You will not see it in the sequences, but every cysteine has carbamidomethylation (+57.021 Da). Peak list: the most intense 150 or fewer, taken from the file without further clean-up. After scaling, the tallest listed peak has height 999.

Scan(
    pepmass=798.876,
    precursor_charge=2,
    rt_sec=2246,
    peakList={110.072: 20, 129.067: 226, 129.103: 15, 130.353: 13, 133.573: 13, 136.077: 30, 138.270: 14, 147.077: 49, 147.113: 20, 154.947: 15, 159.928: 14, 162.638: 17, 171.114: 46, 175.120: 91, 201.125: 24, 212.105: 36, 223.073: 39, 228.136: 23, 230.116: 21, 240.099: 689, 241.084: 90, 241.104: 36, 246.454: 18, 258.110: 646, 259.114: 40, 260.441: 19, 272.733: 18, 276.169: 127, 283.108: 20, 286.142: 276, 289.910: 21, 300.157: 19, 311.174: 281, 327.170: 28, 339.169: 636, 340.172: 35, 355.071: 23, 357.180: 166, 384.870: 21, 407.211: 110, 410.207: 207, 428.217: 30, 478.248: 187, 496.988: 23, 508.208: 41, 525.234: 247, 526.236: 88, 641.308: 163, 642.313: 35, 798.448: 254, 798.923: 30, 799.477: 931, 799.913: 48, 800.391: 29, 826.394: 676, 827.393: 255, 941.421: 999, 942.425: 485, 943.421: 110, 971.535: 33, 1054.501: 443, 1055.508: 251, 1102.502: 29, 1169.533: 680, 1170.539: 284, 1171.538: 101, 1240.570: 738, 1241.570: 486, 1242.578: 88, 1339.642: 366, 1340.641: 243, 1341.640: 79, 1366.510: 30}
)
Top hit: EQVADIDGQYAMTR - secure
Elemental formula: C66H105N19O25S
Calculated mass: 1595.7250 Da
Share of listed intensity explained: 81%
Bonds covered: 11 of 13
Observed mass: 1595.737 Da
Order not shown by the fragments: E1-Q2, G8-Q9
Assigned peaks:
m/z 941.421: y8
m/z 1240.570: y11
m/z 240.099: b2-H2O
m/z 1169.533: y10
m/z 826.394: y7
m/z 258.110: b2
m/z 339.169: b3-H2O
m/z 1241.570: y11 M+1
m/z 942.425: y8 M+1
m/z 1054.501: y9
m/z 1339.642: y12
m/z 1170.539: y10 M+1
m/z 286.142: internal-VAD
m/z 827.393: y7 M+1
m/z 1055.508: y9 M+1
m/z 525.234: b5-H2O
m/z 1340.641: y12 M+1
m/z 410.207: b4-H2O
m/z 478.248: y4
m/z 357.180: b3
m/z 641.308: y5
m/z 276.169: y2
m/z 407.211: y3
m/z 943.421: y8 M+2
m/z 1171.538: y10 M+2
m/z 175.120: y1
m/z 241.084: b2-NH3
m/z 1242.578: y11 M+2
m/z 526.236: b5-H2O M+1
m/z 1341.640: y12 M+2
m/z 171.114: internal-VA
m/z 259.114: b2 M+1
m/z 241.104: b2-H2O M+1
m/z 340.172: b3-H2O M+1
m/z 642.313: y5 M+1
m/z 428.217: b4
m/z 136.077: imm. Y
m/z 228.136: internal-QV
m/z 230.116: a2
m/z 300.157: internal-ADI

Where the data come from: Sample: Homo sapiens. MS/MS fragmentation: HCD.